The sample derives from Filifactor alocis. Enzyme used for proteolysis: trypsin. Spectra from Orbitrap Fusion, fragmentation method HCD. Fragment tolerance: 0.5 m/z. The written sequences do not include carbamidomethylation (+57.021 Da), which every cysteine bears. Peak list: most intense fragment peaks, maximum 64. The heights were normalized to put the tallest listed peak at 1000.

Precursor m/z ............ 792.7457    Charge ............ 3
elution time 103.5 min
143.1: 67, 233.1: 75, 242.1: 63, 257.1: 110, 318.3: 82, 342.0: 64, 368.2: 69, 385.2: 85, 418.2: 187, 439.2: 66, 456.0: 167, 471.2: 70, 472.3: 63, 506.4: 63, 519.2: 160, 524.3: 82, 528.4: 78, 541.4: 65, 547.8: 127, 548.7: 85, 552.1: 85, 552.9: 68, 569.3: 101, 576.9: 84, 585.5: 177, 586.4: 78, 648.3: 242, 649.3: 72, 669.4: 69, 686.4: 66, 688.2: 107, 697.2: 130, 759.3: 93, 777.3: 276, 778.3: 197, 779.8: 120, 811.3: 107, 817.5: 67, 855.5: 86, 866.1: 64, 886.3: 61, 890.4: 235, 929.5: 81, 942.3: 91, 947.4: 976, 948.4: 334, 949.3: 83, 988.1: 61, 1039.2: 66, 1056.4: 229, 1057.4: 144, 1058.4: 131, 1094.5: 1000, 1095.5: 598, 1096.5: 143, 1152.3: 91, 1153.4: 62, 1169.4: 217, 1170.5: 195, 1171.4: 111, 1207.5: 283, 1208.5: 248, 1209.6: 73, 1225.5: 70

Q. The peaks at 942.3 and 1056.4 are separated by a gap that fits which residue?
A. They sit 114.1 apart, and that matches asparagine (N) (residue mass 114.0).

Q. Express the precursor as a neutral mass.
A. Computed: 2375.215 Da. Method: (m/z − 1.00728) × 3.

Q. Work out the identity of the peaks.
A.
ion	m/z
y2-H2O	242.1
b4	257.1
b5	385.2
y4	418.2
b6-NH3	439.2
b6	456.0
y5	519.2
y10^2	547.8
b7-NH3	552.1
b7	569.3
b12^2	585.5
y6	648.3
y6 isotope	649.3
a8	669.4
b8	697.2
y7-H2O	759.3
y7	777.3
b9	811.3
y8	890.4
b18^2	929.5
b10	942.3
y9	947.4
y9 isotope	948.4
b11	1056.4
b11 isotope	1057.4
y10	1094.5
y10 isotope	1095.5
b12	1169.4
b12 isotope	1170.5
y11	1207.5
y11 isotope	1208.5

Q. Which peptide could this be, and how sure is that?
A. GAAGQAIQNMNIIFGLEETTGLK (99%)

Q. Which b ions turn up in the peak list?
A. b4, b5, b6, b7, b8, b9, b10, b11, b12 and b18.

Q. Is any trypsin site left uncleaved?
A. Zero missed sites.

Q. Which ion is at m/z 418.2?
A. The peak at m/z 418.2 is assigned to y4, which represents the last 4 residues (TGLK), charge 1+.